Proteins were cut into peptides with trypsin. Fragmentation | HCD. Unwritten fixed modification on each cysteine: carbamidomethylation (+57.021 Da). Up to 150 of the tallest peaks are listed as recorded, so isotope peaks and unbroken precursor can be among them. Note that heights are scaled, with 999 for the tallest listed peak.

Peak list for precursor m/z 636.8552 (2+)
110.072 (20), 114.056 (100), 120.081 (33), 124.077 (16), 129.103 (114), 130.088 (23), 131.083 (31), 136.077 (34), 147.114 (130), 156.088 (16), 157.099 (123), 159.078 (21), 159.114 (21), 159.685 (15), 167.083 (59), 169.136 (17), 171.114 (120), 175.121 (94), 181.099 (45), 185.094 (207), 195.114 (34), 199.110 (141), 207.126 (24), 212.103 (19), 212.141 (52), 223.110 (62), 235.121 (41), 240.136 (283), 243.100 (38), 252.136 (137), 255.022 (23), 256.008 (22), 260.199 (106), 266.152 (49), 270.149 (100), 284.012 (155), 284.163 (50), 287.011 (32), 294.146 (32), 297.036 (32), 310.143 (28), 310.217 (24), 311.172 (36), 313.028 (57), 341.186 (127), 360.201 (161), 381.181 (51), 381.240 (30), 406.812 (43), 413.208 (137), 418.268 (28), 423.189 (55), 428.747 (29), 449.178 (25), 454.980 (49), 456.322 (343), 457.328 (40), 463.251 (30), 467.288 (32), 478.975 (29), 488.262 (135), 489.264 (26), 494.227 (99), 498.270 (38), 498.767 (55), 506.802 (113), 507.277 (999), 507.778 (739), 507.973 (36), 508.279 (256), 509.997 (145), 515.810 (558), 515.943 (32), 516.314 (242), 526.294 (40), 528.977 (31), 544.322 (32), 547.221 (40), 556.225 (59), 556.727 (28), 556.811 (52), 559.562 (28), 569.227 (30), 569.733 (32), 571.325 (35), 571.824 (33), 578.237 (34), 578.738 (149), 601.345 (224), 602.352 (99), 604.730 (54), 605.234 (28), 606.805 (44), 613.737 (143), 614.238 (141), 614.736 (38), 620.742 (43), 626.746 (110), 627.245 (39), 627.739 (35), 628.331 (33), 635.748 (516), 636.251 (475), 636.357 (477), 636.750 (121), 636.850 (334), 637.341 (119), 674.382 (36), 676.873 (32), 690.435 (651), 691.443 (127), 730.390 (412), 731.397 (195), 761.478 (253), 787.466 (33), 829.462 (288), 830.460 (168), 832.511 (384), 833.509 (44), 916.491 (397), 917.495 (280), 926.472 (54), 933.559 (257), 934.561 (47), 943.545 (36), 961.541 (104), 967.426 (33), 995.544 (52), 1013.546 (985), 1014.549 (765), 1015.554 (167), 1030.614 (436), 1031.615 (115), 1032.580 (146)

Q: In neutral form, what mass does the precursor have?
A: Mass (neutral) 1271.696 Da, computed as (m/z − 1.00728) × 2.

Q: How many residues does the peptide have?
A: Number of residues: 12.

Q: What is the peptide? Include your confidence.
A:
#1 [+42.0106]-AEPTAAPHPVLK 0.99

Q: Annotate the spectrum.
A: 147.114 = y1, 260.199 = y2, 456.322 = y4, 690.435 = y6, 761.478 = y7, 381.240 = y7(2+), 832.511 = y8, 933.559 = y9, 467.288 = y9(2+), 1030.614 = y10, 515.810 = y10(2+), 114.056 = b1, 243.100 = b2, 129.103 = y1-H2O, 130.088 = y1-NH3, 506.802 = y10-H2O(2+), 571.325 = y11-H2O(2+), 423.189 = b4-H2O, 494.227 = b5-H2O, 240.136 = internal AAP, 252.136 = internal PTA-H2O, 270.149 = internal PTA, 310.217 = internal PVL, 341.186 = internal PTAA, 110.072 = immonium H, 457.328 = y4 iso1, 516.314 = y10(2+) iso1, 571.824 = y11-H2O(2+) iso1, 691.443 = y6 iso1, 833.509 = y8 iso1, 934.561 = y9 iso1, 1031.615 = y10 iso1